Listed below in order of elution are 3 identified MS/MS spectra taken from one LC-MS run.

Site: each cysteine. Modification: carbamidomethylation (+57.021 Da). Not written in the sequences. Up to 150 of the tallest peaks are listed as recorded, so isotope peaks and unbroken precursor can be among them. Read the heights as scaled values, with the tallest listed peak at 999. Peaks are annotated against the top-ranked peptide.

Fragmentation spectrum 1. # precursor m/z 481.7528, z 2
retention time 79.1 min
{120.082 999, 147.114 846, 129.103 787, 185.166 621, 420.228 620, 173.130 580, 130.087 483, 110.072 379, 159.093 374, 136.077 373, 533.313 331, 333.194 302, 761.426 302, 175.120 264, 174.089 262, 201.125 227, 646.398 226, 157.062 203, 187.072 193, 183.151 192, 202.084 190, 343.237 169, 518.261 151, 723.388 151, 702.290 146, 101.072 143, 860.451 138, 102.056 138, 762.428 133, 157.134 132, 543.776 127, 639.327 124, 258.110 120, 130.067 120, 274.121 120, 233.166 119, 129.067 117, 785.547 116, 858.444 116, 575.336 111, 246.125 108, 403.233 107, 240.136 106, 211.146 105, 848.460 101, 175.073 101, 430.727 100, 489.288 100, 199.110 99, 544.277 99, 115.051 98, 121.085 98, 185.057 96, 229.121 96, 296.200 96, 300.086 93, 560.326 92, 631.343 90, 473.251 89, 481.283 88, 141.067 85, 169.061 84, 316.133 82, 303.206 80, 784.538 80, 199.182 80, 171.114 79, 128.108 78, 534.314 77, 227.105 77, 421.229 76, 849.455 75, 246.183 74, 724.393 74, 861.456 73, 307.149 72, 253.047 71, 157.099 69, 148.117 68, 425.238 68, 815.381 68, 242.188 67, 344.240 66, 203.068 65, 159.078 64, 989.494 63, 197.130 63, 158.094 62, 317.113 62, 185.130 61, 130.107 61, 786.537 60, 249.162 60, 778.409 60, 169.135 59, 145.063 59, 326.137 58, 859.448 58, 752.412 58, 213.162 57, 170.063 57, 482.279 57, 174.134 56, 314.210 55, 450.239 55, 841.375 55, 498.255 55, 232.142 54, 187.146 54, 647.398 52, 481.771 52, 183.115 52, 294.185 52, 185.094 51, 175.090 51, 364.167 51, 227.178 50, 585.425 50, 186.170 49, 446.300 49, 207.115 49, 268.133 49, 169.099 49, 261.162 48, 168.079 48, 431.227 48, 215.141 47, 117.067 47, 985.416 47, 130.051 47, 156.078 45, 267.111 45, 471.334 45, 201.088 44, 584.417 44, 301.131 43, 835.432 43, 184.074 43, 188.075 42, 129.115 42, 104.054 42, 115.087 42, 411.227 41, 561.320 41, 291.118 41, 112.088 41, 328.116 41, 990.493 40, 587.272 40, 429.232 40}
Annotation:
129.10: y1-H2O
130.09: y1-NH3
147.11: y1
148.12: y1 iso1
159.09: immonium W
174.09: a2
175.09: a2 iso1
184.07: b2-H2O
185.06: b2-NH3
202.08: b2
296.20: LIS-H2O internal
300.09: b3-NH3
314.21: LIS internal
317.11: b3
333.19: y2
420.23: y3
421.23: y3 iso1
533.31: y4
534.31: y4 iso1
646.40: y5
647.40: y5 iso1
761.43: y6
762.43: y6 iso1
848.46: y7
849.46: y7 iso1
Leading candidate: NSDLISWK
P(correct): 99%
Close rivals: -
PTMs: none
Molecular formula: C43H67N11O14
Calculated mass: 961.4869 Da
Error: +4.3 ppm
Observed mass: 961.491 Da
Probably co-isolated: VIGSPEHYAWGVK (3+, m/z 481.59): b2 213.16, y2 246.18, y3 303.21, y4 489.29, y5 560.33, y6 723.39, y7 860.45, y8 989.49

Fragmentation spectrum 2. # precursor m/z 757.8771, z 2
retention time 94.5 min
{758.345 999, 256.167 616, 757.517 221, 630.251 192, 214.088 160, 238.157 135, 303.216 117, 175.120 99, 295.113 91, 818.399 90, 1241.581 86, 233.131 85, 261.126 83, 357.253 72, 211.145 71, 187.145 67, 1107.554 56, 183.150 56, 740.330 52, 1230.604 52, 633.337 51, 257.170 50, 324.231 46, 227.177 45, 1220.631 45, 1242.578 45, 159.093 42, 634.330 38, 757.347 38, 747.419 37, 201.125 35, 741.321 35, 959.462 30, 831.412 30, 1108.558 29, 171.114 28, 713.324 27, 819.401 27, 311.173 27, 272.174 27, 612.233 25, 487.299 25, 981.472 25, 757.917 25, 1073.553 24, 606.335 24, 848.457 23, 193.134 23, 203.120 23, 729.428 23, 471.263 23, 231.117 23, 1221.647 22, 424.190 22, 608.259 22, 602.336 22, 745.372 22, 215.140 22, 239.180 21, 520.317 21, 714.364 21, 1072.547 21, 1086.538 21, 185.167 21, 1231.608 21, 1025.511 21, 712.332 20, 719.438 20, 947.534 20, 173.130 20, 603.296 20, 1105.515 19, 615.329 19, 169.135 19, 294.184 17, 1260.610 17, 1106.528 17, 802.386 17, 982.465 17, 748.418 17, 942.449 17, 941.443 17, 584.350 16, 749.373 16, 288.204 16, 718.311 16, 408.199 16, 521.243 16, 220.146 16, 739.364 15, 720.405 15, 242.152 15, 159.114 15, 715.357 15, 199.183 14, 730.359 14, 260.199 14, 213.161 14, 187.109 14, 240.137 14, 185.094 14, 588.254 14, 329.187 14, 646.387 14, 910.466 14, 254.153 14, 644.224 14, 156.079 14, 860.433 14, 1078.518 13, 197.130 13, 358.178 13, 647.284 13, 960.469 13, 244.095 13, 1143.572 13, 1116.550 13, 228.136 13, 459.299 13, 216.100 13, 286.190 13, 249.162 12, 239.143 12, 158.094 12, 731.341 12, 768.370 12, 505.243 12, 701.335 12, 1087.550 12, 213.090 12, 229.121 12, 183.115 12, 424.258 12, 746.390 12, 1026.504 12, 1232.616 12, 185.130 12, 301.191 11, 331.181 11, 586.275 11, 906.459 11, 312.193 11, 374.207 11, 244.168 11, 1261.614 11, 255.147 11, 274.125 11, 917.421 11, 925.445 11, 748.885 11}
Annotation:
231.12: b2-CH4SO
260.20: y2
295.11: b2
357.25: y3
408.20: b3
520.32: y4
720.41: y6
749.37: p-NH3^2
848.46: y7
947.53: y8
1107.55: y9
1108.56: y9 iso1
1220.63: y10
Leading candidate: FM[Oxidation]ICVQEAYPIK
P(correct): 90%
Close rivals: -
PTMs: oxidation on M2
Molecular formula: C69H107N15O19S2
Calculated mass: 1513.7309 Da
Error: +5.8 ppm
Observed mass: 1513.740 Da

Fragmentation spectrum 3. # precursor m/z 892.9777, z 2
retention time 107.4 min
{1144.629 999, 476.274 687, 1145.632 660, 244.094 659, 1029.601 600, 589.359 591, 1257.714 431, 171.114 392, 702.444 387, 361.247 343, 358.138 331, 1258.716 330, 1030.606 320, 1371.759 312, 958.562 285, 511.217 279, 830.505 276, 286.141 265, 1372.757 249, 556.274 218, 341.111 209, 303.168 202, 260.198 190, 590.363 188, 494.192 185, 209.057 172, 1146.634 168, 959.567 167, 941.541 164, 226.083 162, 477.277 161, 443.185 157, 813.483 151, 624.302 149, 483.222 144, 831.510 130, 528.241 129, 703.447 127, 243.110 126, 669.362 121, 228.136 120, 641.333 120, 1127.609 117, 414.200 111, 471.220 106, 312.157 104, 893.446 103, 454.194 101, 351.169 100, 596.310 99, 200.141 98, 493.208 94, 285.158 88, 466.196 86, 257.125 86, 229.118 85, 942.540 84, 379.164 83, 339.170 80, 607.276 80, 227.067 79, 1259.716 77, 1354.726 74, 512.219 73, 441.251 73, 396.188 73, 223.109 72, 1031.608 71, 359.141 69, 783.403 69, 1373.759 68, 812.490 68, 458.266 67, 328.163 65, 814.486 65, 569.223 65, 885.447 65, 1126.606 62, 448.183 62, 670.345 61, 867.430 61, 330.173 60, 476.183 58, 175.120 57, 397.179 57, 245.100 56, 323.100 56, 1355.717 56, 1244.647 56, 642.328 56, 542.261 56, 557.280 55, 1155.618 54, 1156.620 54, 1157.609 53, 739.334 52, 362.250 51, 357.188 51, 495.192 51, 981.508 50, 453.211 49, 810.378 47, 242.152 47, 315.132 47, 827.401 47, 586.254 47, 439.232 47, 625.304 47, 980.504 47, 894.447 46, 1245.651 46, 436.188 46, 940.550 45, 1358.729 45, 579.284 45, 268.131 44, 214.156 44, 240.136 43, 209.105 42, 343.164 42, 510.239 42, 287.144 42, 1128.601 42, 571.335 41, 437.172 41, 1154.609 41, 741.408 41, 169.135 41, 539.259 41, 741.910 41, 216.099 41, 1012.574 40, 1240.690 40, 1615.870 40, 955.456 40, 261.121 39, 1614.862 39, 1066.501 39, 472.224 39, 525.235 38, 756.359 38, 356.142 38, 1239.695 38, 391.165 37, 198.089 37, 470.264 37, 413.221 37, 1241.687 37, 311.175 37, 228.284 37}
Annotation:
171.11: b2
200.14: NL-CO internal
214.16: QI-CO internal
216.10: DQ-CO internal
228.14: NL internal
229.12: ID internal
242.15: QI internal
243.11: QN internal
244.09: DQ internal
245.10: DQ internal iso1
257.13: QQ internal
260.20: y2
268.13: b3-H2O
286.14: b3
287.14: b3 iso1
315.13: DAQ internal
328.16: AQQ internal
343.16: NLD internal
358.14: DQN internal
359.14: DQN internal iso1
361.25: y3
362.25: y3 iso1
396.19: b4-H2O
397.18: b4-NH3
414.20: b4
441.25: AQQI internal
458.27: y4-H2O
470.26: QIID internal
471.22: IDQN internal
472.22: IDQN internal iso1
476.27: y4
477.28: y4 iso1
510.24: b5-H2O
511.22: b5-NH3
512.22: b5-NH3 iso1
528.24: b5
589.36: y5
590.36: y5 iso1
624.30: b6-NH3
625.30: b6-NH3 iso1
641.33: b6
702.44: y6
703.45: y6 iso1
739.33: b7-NH3
741.41: y13-H2O^2
741.91: y13-H2O^2 iso1
756.36: b7
812.49: y7-H2O
813.48: y7-NH3
814.49: y7-NH3 iso1
827.40: b8
830.51: y7
831.51: y7 iso1
940.55: y8-H2O
941.54: y8-NH3
942.54: y8-NH3 iso1
955.46: b9
958.56: y8
959.57: y8 iso1
1012.57: y9-NH3
1029.60: y9
1030.61: y9 iso1
1031.61: y9 iso2
1127.61: y10-NH3
1144.63: y10
1145.63: y10 iso1
1146.63: y10 iso2
1239.70: y11-H2O
1240.69: y11-NH3
1241.69: y11-NH3 iso1
1257.71: y11
1258.72: y11 iso1
1259.72: y11 iso2
1354.73: y12-NH3
1371.76: y12
1372.76: y12 iso1
1373.76: y12 iso2
Leading candidate: GIDQNLDAQQIIDTLK
P(correct): 99%
Close rivals: -
PTMs: none
Molecular formula: C76H129N21O28
Calculated mass: 1783.9316 Da
Error: +5.2 ppm
Observed mass: 1783.941 Da

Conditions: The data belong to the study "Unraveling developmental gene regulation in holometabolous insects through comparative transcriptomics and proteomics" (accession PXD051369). Sample origin: Bombyx mori. Protein cleavage by trypsin. Tandem mass spectra were obtained on Orbitrap Exploris 480 by means of HCD fragmentation.